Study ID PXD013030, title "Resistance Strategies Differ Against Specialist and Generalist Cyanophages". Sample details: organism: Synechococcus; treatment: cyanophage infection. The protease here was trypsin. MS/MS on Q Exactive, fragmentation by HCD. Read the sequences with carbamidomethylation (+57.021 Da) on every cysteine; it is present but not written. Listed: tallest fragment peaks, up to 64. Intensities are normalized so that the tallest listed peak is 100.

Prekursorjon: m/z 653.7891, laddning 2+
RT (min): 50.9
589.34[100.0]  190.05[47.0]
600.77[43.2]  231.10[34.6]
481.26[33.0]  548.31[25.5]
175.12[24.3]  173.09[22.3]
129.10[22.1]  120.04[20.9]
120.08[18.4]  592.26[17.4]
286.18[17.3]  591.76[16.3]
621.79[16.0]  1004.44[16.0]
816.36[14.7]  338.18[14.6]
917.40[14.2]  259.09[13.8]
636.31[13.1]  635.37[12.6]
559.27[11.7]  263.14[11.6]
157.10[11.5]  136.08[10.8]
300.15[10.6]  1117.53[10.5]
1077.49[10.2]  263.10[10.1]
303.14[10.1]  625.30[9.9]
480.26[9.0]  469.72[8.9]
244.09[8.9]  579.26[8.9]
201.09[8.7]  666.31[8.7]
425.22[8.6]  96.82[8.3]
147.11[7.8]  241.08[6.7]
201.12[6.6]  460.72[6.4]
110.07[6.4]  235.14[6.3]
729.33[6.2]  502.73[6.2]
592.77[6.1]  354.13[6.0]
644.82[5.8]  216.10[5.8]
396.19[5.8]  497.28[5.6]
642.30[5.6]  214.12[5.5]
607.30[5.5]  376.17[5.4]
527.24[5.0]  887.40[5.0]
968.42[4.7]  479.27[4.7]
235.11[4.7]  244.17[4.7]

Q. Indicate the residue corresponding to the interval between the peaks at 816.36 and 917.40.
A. Delta = 101.04; match: threonine (T) (residue mass 101.05).

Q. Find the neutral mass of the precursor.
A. 1305.564 Da, calculated as (m/z − 1.00728) × 2.

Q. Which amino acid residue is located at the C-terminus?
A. Residue: arginine (R).

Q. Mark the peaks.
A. {"175.12": "y1", "642.30": "y5", "729.33": "y6", "816.36": "y7", "917.40": "y8", "1004.44": "y9", "502.73": "y9(2+)", "1117.53": "y10", "559.27": "y10(2+)", "190.05": "b1", "303.14": "b2", "621.79": "p-CH4SO(2+)", "110.07": "immonium H"}

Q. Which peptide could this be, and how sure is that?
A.
  [+42.0106]-M[+15.9949]LSTSSSENHR (0.99)

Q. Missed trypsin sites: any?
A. Missed cleavages: none.

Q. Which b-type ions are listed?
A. b1 and b2.

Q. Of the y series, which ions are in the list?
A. y1, y5, y6, y7, y8, y9 and y10.

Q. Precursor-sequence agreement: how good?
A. The expected m/z is 653.7882, making the error +1.3 ppm.